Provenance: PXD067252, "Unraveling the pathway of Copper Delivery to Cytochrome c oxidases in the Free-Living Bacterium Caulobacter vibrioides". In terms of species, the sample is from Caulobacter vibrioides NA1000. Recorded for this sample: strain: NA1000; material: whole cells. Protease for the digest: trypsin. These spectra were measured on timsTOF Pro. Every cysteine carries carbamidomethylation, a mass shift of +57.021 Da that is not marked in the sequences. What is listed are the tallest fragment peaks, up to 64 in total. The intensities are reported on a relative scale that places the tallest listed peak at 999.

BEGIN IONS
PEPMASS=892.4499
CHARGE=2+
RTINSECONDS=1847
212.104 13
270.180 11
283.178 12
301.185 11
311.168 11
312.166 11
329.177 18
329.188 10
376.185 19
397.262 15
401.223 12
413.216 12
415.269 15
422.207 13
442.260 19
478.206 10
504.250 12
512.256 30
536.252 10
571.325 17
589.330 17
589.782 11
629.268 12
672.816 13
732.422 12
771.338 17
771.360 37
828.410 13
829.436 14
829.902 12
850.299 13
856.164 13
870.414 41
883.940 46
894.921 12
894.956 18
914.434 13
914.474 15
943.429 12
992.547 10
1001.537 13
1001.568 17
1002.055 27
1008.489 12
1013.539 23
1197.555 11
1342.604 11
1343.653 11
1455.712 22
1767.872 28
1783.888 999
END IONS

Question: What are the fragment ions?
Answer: 1783.89 [precursor], 883.94 [precursor-NH3²⁺], 870.41 [y_7], 771.36 [y_6], 512.26 [y_4], 1013.54 [b_10], 1455.71 [y_12], 442.26 [b_5], 329.18 [b_4], 571.33 [b_6-H2O], 589.33 [b_6], 914.47 [b_9], 828.41 [y_14²⁺], 212.10 [b_3-H2O], 504.25 [y_8²⁺], 311.17 [b_4-H2O], 301.19 [a_4], 589.78 [y_10-NH3²⁺]

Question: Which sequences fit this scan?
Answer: GATVLFSTHVMQHAER [secure]